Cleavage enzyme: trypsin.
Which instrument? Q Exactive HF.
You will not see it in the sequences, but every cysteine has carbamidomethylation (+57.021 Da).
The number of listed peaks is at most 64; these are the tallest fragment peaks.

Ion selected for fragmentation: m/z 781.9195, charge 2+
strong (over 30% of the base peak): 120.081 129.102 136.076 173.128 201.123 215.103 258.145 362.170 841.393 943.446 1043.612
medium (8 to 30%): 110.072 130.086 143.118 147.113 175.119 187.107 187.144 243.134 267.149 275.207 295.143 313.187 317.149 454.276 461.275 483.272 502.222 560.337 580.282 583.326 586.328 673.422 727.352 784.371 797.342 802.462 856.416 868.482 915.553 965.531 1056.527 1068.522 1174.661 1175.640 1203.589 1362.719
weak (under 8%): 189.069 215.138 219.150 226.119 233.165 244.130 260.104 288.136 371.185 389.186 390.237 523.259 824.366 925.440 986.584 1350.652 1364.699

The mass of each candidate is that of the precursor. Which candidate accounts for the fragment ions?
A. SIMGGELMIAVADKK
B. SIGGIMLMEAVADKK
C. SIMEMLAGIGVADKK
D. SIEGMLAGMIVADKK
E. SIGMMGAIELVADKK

The answer is E. For the b and y ions, the match counts are 9 for A, 8 for B, 7 for C, 8 for D and 15 for E.

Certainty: very strong, 99%
Marked peaks: 173.128: a2, 258.145: b3, 129.102: y1-H2O, 1043.612: y10, 201.123: b2, 275.207: y2, 1362.719: y13, 1174.661: y11, 147.113: y1, 461.275: y4, 802.462: y7, 560.337: y5, 915.553: y8, 673.422: y6, 130.086: y1-NH3, 502.222: b5-H2O, 389.186: b4, 390.237: y3, 986.584: y9
Likely co-fragmented peptide: DVFFLSGTDEHGLK, 2+, precursor 782.89. Ions: 215.103: b2, 362.170: b3, 454.276: y4, 856.416: y8, 943.446: y9, 1056.527: y10